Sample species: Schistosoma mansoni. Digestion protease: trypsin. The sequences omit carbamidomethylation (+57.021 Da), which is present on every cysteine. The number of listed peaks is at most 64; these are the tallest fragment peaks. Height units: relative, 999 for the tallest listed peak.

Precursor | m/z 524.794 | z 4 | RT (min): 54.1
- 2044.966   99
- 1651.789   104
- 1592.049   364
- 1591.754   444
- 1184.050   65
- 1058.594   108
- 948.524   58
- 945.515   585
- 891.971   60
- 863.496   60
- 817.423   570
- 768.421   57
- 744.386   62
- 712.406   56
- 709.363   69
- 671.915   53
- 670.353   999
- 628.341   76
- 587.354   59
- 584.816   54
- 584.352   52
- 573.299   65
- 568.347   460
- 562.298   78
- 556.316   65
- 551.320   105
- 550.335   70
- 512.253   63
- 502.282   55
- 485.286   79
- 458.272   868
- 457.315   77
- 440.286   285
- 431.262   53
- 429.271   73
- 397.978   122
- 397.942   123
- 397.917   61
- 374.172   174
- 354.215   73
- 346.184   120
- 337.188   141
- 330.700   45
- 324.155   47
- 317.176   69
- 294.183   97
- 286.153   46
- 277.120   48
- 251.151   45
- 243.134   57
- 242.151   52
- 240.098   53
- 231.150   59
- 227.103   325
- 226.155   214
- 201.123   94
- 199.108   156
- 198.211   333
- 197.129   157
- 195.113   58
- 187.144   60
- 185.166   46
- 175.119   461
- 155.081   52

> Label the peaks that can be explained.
{"175.119": "y(1) +R", "458.272": "y(4) +SPV", "573.299": "y(5) +D", "670.353": "y(6) +P", "817.423": "y(7) +F", "945.515": "y(8) +K", "1058.594": "y(9) +I", "226.155": "b(2) +KP", "440.286": "b(4) +TI", "568.347": "b(5) +Q", "354.215": "y(3)-NH3", "550.335": "b(5)-H2O", "551.320": "b(5)-NH3", "195.113": "internal PP", "197.129": "internal PV", "199.108": "internal PT", "227.103": "internal PE", "242.151": "internal IQ", "277.120": "internal EF", "324.155": "internal PPE", "374.172": "internal PEF", "712.406": "internal PPEFIK"}

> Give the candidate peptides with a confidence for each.
KPTIQPPEFIKFPDSPVR
Match confidence: 0.99
Runners-up: none close